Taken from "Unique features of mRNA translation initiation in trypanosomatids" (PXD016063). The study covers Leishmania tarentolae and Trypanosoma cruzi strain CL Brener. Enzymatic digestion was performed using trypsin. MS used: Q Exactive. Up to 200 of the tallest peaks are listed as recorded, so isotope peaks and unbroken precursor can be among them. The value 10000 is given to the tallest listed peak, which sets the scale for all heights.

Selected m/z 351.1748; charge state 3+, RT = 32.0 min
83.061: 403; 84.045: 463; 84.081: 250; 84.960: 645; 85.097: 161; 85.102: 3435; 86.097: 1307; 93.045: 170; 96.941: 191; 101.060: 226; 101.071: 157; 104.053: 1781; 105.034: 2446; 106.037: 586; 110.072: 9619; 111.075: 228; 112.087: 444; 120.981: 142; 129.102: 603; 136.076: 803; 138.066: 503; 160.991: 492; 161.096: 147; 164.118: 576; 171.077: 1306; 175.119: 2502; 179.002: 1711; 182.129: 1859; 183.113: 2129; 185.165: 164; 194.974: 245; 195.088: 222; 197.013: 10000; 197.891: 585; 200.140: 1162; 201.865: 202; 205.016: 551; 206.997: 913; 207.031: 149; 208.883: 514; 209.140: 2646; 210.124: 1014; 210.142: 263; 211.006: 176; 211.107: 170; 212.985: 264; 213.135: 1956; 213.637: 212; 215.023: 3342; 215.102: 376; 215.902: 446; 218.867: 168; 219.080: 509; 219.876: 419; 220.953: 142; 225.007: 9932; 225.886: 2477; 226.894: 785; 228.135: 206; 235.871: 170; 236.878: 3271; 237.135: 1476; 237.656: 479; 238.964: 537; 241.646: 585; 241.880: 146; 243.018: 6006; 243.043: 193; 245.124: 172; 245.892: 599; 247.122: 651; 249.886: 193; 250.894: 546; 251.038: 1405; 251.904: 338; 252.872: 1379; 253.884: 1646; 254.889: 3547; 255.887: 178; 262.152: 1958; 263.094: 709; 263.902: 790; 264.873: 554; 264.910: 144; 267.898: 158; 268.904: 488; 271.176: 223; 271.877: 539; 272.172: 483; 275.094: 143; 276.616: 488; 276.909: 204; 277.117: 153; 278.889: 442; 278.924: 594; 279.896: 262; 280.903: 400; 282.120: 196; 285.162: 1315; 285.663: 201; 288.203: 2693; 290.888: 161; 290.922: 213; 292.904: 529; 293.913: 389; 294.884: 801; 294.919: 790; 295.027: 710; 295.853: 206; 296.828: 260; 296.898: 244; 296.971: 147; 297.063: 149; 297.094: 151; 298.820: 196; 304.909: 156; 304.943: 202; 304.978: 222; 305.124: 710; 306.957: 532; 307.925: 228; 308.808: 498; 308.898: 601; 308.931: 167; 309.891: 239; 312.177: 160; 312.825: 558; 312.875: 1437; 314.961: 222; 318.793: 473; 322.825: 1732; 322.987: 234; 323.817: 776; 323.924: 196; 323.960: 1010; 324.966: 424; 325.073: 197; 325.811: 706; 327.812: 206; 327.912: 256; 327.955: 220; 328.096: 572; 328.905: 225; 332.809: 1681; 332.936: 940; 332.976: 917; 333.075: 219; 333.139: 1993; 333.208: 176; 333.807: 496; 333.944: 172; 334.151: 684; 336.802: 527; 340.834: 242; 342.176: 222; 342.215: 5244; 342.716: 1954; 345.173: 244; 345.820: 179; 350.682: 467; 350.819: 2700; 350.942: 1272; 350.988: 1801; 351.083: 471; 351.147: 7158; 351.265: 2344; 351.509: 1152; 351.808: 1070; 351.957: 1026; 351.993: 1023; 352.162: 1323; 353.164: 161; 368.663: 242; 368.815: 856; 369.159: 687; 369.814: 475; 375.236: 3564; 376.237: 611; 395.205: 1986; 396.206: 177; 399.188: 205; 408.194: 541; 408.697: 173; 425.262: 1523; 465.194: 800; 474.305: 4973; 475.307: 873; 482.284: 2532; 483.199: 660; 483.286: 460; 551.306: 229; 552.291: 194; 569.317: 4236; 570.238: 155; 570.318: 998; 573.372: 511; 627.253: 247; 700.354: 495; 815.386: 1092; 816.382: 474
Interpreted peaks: [(175.12, "y1 +R"), (288.20, "y2 +I"), (425.26, "y3 +H"), (213.14, "y3++"), (482.28, "y4 +G"), (241.65, "y4++"), (569.32, "y5 +S"), (285.16, "y5++"), (700.35, "y6 +M"), (815.39, "y7 +N(deam)"), (408.19, "y7++"), (237.14, "b2 +HV"), (483.20, "b4 +N(deam)M"), (570.24, "b5 +S"), (627.25, "b6 +G"), (271.18, "y2-NH3"), (551.31, "y5-H2O"), (552.29, "y5-NH3"), (399.19, "y7-H2O++"), (334.15, "b3-H2O"), (465.19, "b4-H2O"), (276.62, "b5-H2O++"), (305.12, "b6-H2O++"), (209.14, "a2"), (345.17, "prec-H2O+++"), (282.12, "SGH internal"), (395.21, "SGHI internal"), (86.10, "Imm-L/I"), (104.05, "Imm-M"), (110.07, "Imm-H"), (112.09, "Imm-R-NH3"), (111.08, "Imm-H isotope"), (210.14, "a2 isotope"), (213.64, "y3++ isotope"), (277.12, "b5-H2O++ isotope"), (285.66, "y5++ isotope"), (396.21, "SGHI internal isotope"), (408.70, "y7++ isotope"), (483.29, "y4 isotope"), (570.32, "y5 isotope")]
What it could be:
- HVN(deam)MSGHIR (prob. 0.99)
Precursor mass error: -0.3 ppm; Intensity explained: 24%; Precursor neutral mass: 1050.503 Da; Stretches of unproven order: H1-V2